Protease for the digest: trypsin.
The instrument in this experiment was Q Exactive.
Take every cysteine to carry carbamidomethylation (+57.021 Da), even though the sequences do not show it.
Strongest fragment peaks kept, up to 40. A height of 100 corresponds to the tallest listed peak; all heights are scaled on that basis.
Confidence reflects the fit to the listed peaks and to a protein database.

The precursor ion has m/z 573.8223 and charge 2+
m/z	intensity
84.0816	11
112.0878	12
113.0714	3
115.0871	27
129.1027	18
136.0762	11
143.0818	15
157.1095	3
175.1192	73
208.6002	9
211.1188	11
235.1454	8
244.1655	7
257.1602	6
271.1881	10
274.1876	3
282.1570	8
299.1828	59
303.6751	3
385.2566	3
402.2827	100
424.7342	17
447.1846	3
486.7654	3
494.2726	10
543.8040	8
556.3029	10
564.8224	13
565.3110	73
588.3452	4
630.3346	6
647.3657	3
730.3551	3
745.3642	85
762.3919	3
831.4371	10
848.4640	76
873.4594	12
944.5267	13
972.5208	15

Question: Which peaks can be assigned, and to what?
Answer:
  175.1192 y1
  274.1876 y2
  402.2827 y3
  588.3452 y5
  848.4640 y7
  424.7342 y7²⁺
  143.0818 b2
  299.1828 b3
  630.3346 b6
  745.3642 b7
  873.4594 b8
  972.5208 b9
  486.7654 b9²⁺
  157.1095 y1-H2O
  257.1602 y2-NH3
  385.2566 y3-NH3
  831.4371 y7-NH3
  494.2726 y8-NH3²⁺
  282.1570 b3-NH3
  115.0871 a2
  271.1881 a3
  944.5267 a9
  564.8224 precursor-H2O²⁺
  565.3110 precursor-NH3²⁺
  447.1846 int PYAD
  84.0816 Imm-K-NH3
  112.0878 Imm-R-NH3
  136.0762 Imm-Y

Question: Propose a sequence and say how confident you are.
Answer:
1) AARPYADKVR | confident, 99%

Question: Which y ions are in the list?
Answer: y1, y2, y3, y5 and y7.

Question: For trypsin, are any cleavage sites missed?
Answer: missed=1; after K8.

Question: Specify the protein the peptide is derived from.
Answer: ATP synthase gamma chain (atpG, A0A0J5WK63, Burkholderia cepacia), residues 41 to 50; the same sequence is also encoded elsewhere (other genes: 1).

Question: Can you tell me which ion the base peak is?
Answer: At m/z 402.2827: y3, corresponding to the last 3 residues (KVR), charge 1+.